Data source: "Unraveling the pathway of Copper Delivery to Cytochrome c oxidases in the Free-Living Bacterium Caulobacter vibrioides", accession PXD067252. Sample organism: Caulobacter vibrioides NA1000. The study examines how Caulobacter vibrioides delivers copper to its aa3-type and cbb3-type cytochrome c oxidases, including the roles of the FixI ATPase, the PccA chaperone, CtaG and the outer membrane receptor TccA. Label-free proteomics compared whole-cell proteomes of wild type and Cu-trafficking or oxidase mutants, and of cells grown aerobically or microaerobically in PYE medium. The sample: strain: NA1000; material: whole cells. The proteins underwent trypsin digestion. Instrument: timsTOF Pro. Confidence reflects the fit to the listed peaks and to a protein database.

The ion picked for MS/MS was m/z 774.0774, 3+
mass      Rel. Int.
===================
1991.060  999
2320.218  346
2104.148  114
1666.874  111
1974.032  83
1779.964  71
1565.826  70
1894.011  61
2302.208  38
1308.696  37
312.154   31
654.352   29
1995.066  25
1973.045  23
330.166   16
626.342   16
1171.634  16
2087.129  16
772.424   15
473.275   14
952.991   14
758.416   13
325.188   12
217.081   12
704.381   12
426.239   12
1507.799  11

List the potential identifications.
DTLPNLTGTVHAWRPQGSLTR (prob. 0.99)

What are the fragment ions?
y18 at 1991.060; precursor at 2320.218; y19 at 2104.148; y15 at 1666.874; y18-NH3 at 1974.032; y16 at 1779.964; y14 at 1565.826; y17 at 1894.011; y11 at 1308.696; b3-H2O at 312.154; b6 at 654.352; y18-H2O at 1973.045; b3 at 330.166; y10 at 1171.634; y19-NH3 at 2087.129; y7 at 758.416; int. LPN at 325.188; b2 at 217.081; y12²⁺ at 704.381

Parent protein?
NADH dehydrogenase (CCNA_01964, A0A0H3C8M7), residues 94 to 114.

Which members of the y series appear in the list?
y7, y10, y11, y12, y14, y15, y16, y17, y18 and y19.

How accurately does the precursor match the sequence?
The m/z calculates to 774.0767, so the error is +0.9 ppm.